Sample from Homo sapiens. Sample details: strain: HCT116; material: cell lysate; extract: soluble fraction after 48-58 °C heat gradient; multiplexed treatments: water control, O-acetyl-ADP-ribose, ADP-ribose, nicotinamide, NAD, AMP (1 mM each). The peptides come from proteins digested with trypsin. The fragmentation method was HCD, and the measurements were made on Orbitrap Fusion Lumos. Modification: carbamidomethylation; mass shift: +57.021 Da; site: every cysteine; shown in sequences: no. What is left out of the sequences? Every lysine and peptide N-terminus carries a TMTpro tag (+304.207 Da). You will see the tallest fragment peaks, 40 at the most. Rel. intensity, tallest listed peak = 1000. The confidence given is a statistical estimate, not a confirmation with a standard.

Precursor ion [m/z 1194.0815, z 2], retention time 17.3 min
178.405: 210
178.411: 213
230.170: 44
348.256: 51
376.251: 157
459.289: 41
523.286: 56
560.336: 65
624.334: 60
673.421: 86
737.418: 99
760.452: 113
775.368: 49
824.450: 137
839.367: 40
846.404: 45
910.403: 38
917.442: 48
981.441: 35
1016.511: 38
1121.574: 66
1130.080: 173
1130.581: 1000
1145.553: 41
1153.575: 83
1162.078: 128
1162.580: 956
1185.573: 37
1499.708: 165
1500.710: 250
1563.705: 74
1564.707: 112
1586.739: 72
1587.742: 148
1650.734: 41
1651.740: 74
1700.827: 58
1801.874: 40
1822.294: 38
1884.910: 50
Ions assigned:
m/z 839.367: y8
m/z 910.403: y9 +A
m/z 981.441: y10 +A
m/z 1563.705: y15
m/z 1650.734: y16 +S
m/z 376.251: b1 +A
m/z 523.286: b2 +M[Oxidation]
m/z 624.334: b3 +T
m/z 737.418: b4 +L
m/z 824.450: b5 +S
m/z 775.368: y8-64
m/z 846.404: y9-64
m/z 917.442: y10-64
m/z 1016.511: y11-64
m/z 1145.553: y12-64
m/z 1499.708: y15-64
m/z 1586.739: y16-64
m/z 459.289: b2-64
m/z 560.336: b3-64
m/z 673.421: b4-64
m/z 760.452: b5-64
m/z 348.256: a1
m/z 1162.078: parent-64(2+)
m/z 1185.573: parent-17(2+)
m/z 1500.710: y15-64+i
m/z 1564.707: y15+i
m/z 1651.740: y16+i
Shortlist:
- AM[Oxidation]TLSPQEEVAAGQM[Oxidation]ASSSR (very likely, 90%)
Modifications: oxidation on M2 and oxidation on M15
Elemental formula: C90[13C]7H164N26[15N]2O37S2
Theoretical neutral mass: 2386.1429 Da
Precursor mass error: +2.3 ppm
Intensity explained: 41%
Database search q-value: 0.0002
Organism: Homo sapiens
Observed mass: 2386.148 Da